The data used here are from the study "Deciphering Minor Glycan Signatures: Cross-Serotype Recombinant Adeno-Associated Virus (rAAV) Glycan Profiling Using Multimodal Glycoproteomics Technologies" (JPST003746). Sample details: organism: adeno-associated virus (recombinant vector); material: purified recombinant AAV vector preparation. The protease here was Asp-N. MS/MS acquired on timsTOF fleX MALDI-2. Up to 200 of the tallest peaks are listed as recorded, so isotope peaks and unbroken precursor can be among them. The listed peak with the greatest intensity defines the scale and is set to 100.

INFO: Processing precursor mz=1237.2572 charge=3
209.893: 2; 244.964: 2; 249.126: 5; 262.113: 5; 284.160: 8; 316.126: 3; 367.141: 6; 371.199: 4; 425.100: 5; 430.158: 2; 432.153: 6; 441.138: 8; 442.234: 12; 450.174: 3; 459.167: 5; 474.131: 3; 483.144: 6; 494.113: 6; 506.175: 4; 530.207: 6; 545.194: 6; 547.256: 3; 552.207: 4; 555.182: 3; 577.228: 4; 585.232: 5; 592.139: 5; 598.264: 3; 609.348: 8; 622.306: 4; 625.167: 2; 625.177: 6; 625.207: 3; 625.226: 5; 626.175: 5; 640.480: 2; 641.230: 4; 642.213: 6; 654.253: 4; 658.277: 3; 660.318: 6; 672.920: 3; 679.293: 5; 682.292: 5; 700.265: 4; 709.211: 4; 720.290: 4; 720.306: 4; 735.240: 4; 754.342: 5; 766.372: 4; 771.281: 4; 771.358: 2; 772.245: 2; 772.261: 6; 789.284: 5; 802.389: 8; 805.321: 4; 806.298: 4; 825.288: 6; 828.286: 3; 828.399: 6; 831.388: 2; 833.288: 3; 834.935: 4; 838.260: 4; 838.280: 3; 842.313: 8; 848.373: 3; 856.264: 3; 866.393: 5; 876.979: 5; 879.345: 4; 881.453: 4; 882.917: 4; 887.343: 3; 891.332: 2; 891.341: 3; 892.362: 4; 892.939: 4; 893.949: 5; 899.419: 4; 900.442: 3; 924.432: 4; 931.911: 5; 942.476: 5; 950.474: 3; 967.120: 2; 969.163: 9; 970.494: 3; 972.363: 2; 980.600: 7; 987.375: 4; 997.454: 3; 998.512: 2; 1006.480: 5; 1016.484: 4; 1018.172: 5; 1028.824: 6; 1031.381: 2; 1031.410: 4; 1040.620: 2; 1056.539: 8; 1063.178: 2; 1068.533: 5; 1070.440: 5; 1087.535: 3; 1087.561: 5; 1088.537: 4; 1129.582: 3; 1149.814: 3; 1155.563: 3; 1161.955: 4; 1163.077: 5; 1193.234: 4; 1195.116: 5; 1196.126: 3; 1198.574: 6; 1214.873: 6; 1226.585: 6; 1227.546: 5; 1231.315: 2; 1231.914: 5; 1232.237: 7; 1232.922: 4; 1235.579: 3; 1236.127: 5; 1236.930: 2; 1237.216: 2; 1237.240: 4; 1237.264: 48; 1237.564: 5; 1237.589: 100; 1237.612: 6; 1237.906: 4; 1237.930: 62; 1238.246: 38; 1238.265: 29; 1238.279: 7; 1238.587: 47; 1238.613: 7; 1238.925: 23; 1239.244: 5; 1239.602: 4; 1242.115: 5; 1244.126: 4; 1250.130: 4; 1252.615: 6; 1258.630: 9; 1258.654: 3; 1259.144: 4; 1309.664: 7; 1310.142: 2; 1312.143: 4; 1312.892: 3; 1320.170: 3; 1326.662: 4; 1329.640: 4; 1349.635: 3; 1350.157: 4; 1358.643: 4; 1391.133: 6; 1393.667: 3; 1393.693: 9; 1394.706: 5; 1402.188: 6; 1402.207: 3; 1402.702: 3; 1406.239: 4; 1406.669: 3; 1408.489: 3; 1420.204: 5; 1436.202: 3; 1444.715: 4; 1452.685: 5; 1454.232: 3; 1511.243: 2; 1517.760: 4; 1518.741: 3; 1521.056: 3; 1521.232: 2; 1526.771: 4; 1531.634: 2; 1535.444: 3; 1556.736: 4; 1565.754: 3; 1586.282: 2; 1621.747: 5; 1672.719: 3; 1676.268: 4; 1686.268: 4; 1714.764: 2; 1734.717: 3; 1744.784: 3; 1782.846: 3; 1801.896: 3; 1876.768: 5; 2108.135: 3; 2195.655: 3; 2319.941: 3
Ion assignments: 316.126 -> a_3, 371.199 -> y_3, 441.138 -> b_4-NH3, 442.234 -> y_4, 545.194 -> b_5, 641.230 -> b_6-H2O, 642.213 -> b_6-NH3, 789.284 -> b_7-NH3, 802.389 -> y_8, 806.298 -> b_7, 834.935 -> y_16^2+, 899.419 -> y_9, 1227.546 -> b_22-NH3^2+, 1237.240 -> precursor^3+, 1237.564 -> precursor^3+ isotope, 1237.906 -> precursor^3+ 2nd isotope, 1250.130 -> y_24-NH3^2+, 1258.630 -> y_24^2+, 1309.664 -> y_13-NH3, 1326.662 -> y_13, 1393.693 -> y_26-NH3^2+, 1402.188 -> y_26^2+, 1402.702 -> y_26^2+ isotope, 1452.685 -> y_27^2+, 1517.760 -> y_28-NH3^2+, 1782.846 -> y_17
Peptide call: DNNNSNFTWTGASKYNLNGRESIINPGTAMASHK (confidence 0.90)
PTMs: none; Elemental formula: C157H241N49O54S; Precursor error: +4.3 ppm; Share of listed intensity explained: 12%; Backbone bonds with an ion: 11 of 33; Precursor neutral mass: 3708.750 Da